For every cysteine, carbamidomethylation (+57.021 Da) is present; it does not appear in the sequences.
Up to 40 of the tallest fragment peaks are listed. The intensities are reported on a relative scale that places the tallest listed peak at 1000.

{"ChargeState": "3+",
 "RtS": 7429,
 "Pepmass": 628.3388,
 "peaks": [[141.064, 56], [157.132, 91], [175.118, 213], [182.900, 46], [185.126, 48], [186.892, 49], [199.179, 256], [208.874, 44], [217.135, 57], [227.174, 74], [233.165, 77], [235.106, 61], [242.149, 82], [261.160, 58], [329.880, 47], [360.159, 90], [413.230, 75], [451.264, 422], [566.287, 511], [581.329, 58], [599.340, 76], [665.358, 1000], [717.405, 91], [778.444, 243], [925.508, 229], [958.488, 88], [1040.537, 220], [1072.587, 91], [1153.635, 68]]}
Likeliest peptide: ILADSVMLDFIVDYLR
Est. probability: 50%
Also possible: IIADSVMLDFIVDYLR (50%)
These differ only by I and L, which have the same mass.
Interpreted peaks for the leading candidate: y(1) +R at 175.118, y(3) +YL at 451.264, y(4) +D at 566.287, y(5) +V at 665.358, y(6) +I at 778.444, y(7) +F at 925.508, y(8) +D at 1040.537, b(2) +IL at 227.174, b(6) at 599.340, b(9) +MLD at 958.488, b(6)-18 at 581.329, a(2) at 199.179, int(LA-28) at 157.132, int(LA) at 185.126, int(FI-28) at 233.165, int(FI) at 261.160, int(MLD) at 360.159

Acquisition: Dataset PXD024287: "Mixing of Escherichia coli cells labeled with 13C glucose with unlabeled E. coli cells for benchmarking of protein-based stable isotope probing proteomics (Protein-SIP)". Sampled organism(s): Escherichia coli. Sample details: strain: K-12; material: cell pellet; medium: M9 minimal medium with glucose. Protease for the digest: trypsin. The instrument in this experiment was Q Exactive Plus; ions were fragmented by HCD.